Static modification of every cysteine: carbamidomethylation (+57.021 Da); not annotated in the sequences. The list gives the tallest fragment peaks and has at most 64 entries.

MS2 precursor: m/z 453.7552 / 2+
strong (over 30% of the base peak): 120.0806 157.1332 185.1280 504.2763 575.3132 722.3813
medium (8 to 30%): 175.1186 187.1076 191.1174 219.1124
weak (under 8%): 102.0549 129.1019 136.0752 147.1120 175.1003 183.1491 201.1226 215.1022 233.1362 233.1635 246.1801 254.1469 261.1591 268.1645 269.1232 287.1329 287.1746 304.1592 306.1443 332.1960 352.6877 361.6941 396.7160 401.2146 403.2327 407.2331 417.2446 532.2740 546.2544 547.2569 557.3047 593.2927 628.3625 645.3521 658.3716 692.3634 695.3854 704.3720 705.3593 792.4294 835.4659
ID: ALFASIER
Confidence: 0.99
PTMs: none
Calculated monoisotopic mass: 905.4971 Da
Matched intensity: 89%
Bonds covered: 7 of 7
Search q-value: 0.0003
Observed mass: 905.496 Da
Stretches of unproven order: none
What each peak is: 175.1186 = y1, 304.1592 = y2, 417.2446 = y3, 504.2763 = y4, 575.3132 = y5, 722.3813 = y6, 361.6941 = y6++, 835.4659 = y7, 185.1280 = b2, 332.1960 = b3, 403.2327 = b4, 287.1329 = y2-NH3, 557.3047 = y5-H2O, 704.3720 = y6-H2O, 705.3593 = y6-NH3, 352.6877 = y6-H2O++, 157.1332 = a2, 191.1174 = internal FA-CO, 201.1226 = internal SI, 219.1124 = internal FA, 233.1635 = internal LF-CO, 261.1591 = internal LF, 306.1443 = internal FAS, 102.0549 = imm(E), 120.0806 = imm(F)

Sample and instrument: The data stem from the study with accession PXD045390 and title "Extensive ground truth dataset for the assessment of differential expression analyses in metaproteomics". Enzyme used for proteolysis: trypsin. The instrument was Orbitrap Exploris 480, and the fragmentation method was HCD.